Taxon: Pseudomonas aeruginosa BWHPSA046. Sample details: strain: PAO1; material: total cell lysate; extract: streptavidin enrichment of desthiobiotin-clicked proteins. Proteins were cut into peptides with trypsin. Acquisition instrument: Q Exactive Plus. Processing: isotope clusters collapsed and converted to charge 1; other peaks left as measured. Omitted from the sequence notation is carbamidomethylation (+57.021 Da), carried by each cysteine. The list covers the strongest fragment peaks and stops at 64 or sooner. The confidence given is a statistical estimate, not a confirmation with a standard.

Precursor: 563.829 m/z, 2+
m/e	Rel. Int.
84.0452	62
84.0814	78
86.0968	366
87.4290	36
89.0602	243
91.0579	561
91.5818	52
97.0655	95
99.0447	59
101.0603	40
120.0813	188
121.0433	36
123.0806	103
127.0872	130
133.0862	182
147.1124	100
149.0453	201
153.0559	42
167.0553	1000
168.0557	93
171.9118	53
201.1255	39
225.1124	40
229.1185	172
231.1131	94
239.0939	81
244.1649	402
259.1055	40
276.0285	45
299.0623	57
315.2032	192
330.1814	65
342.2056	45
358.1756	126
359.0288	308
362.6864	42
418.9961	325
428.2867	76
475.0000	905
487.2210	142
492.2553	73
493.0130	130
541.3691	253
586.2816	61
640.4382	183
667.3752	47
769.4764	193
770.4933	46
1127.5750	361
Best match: [-17.0265]-QFVEVIIAPK
Probability correct: 99%
Next best: none in contention
Formula: C55H87N11O14
Calculated monoisotopic mass: 1125.6434 Da
Backbone bonds with an ion: 8 of 9
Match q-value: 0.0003
From protein: Bifunctional purine biosynthesis protein PurH (purH, Q9HUV9)
Peak labels: y(1) 147.1124; y(2) 244.1649; y(3) 315.2032; y(4) 428.2867; y(5) 541.3691; y(6) 640.4382; y(7) 769.4764; b(2) 259.1055; b(3) 358.1756; b(4) 487.2210; b(5) 586.2816; a(1) 84.0452; a(2) 231.1131; a(3) 330.1814; imm K-NH3 84.0814; imm L/I 86.0968; imm F 120.0813